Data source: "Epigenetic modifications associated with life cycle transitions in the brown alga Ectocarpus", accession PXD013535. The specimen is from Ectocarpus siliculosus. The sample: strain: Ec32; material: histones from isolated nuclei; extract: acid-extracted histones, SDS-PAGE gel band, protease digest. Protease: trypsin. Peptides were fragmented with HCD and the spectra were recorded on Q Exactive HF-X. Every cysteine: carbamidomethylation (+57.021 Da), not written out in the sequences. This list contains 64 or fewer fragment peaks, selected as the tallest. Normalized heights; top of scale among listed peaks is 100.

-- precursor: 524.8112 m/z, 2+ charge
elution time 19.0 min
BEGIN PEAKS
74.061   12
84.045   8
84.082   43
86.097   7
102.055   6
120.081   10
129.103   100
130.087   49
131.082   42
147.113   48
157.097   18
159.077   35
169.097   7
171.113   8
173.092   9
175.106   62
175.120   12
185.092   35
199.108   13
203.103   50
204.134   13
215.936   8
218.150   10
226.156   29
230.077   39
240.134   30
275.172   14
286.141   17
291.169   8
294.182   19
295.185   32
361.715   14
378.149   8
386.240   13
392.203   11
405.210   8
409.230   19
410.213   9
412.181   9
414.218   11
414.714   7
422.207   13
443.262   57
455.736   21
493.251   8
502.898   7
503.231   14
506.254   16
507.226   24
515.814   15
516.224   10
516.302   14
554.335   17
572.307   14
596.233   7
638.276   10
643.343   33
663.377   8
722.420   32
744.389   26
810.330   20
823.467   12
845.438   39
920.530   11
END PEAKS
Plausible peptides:
1) KPTPAPAPAAK - confident
PTMs: none
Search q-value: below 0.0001
From protein: Hyaluronan/mRNA-binding protein domain-containing protein (Esi_0378_0023, D7FZM3)
Residues: 41-51
Measured neutral mass: 1047.608 Da
Order not shown by the fragments: P4-A5, P6-A7, P8-A9
Peak annotations: y1-H2O 129.103 | y1-NH3 130.087 | y1 147.113 | Imm-K-NH3 84.082 | y8 722.420 | int(APA) 240.134 | b2 226.156 | y6 554.335 | y8++ 361.715 | prec-NH3++ 516.302 | y4 386.240 | y9 823.467 | Imm-T 74.061 | y10 920.530 | y2 218.150 | b7 663.377